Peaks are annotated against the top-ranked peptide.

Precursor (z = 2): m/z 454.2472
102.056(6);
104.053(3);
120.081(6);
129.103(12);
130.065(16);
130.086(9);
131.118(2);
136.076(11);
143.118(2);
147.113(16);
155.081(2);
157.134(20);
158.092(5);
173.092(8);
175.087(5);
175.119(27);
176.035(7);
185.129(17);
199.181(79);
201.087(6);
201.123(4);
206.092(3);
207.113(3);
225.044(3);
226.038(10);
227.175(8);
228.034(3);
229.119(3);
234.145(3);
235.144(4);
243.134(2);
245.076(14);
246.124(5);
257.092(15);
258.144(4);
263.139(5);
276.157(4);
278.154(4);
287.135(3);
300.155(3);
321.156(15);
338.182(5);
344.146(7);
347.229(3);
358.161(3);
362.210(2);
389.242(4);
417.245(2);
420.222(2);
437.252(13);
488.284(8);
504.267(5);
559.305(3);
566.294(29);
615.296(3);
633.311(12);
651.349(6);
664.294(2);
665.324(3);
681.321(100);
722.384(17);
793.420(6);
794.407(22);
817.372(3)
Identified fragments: {"102.056": "immonium E", "136.076": "immonium Y", "158.092": "y1-NH3", "175.119": "y1", "199.181": "a2", "201.123": "int ID-CO", "227.175": "b2", "229.119": "int ID", "235.144": "int VY-CO", "245.076": "int DE", "263.139": "int VY", "321.156": "y2-NH3", "338.182": "y2", "344.146": "int DEV", "358.161": "int IDE", "420.222": "y3-NH3", "437.252": "y3", "566.294": "y4", "664.294": "y5-NH3", "681.321": "y5", "794.407": "y6"}
Candidate: LIDEVYR
Match confidence: high, 99%
Other candidates: -
Precursor error: -1.4 ppm
Intensity explained: 57%
Protein: Threonine--tRNA ligase 2 (thrZ, P18256)
Protein positions: 405-411
Taxon: Bacillus subtilis
Neutral mass: 906.480 Da
Residues the ladder does not order: none

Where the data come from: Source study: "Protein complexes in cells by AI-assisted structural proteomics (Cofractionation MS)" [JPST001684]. The sample was prepared from Bacillus subtilis subsp. subtilis str. 168. The sample: strain: 168. Digested with trypsin. Note that the instrument was Q Exactive.